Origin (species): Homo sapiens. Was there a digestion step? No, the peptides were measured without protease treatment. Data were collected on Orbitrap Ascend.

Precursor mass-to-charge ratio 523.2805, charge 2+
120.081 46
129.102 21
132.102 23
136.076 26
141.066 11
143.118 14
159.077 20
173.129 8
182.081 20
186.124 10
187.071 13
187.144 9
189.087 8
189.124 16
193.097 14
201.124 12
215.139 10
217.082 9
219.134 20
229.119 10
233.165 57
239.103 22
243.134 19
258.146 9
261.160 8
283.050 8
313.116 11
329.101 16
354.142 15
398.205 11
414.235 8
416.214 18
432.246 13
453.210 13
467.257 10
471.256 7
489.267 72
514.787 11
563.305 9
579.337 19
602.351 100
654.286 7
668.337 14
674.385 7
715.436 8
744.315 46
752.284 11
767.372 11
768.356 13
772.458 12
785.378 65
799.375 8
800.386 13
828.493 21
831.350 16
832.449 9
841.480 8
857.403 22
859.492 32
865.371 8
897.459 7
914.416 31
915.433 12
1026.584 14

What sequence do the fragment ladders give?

The precursor at m/z 523.2805 with charge 2+ has a neutral mass of 1044.546 Da.

y series, C-terminal residue first, counted from water plus a proton (19.018):
y1 132.102: +113.084 = L/I
y2 189.124: +57.022 = G
y4 432.246: +243.122 = a mass that would fit D + K, or R + S
y5 489.267: +57.021 = G
y6 602.351: +113.084 = L/I
y7 715.436: +113.085 = L/I
y8 772.458: +57.022 = G
y9 859.492: +87.034 = S
The whole peptide (MH+) lies 186.06 above the last y ion, matching a mass that would fit W, or A + D, or E + G

Reading, N- to C-terminus: (186.06 Da)SGLLG(243.122 Da)GL (unresolved stretches are given as masses). L stands for leucine or isoleucine, which have the same mass.

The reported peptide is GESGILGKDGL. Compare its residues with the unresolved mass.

186.06 Da is GE, whose residues add up to 186.064.
243.122 Da is KD, whose residues add up to 243.122.
Whole peptide: calculated 1044.545 Da, measured 1044.546.

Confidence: very strong
Peaks accounted for:
- 132.102: y1 +L
- 189.124: y2 +G
- 432.246: y4 +KD
- 489.267: y5 +G
- 602.351: y6 +L
- 715.436: y7 +I
- 772.458: y8 +G
- 859.492: y9 +S
- 187.071: b2 +GE
- 414.235: y4-H2O
- 471.256: y5-H2O
- 841.480: y9-H2O
- 313.116: b4-H2O
- 159.077: a2
- 258.146: internal-SGI